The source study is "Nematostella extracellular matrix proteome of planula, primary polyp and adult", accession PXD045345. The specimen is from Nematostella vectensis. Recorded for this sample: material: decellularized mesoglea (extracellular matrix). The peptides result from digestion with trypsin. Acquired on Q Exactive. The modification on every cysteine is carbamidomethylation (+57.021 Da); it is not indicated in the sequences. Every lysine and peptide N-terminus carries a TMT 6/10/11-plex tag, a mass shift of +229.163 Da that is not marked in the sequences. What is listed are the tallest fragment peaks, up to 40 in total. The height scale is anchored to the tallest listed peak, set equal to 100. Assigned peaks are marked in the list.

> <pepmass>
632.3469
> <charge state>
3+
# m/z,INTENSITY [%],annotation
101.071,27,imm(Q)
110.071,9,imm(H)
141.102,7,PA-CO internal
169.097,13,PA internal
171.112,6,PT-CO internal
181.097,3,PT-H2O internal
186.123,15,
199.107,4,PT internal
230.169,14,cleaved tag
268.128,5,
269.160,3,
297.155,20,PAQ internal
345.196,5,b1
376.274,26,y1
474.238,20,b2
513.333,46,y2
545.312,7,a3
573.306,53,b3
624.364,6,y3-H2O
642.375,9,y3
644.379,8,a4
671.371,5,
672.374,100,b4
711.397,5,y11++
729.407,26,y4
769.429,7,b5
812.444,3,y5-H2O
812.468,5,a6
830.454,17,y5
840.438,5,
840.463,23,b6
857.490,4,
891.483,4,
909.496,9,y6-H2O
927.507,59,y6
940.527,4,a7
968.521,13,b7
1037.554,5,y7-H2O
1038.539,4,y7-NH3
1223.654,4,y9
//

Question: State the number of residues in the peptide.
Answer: A total of 13 residues.

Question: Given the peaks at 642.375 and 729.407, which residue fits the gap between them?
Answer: Delta = 87.032; match: serine (S) (residue mass 87.032).

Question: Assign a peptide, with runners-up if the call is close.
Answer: {"DEVVPAQPTSEHK": "99%"}

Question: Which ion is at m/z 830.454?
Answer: m/z 830.454 = y5; the last 5 residues (TSEHK), charge 1+.

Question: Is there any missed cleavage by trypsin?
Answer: No missed sites.

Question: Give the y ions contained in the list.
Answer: y1, y2, y3, y4, y5, y6, y9 and y11.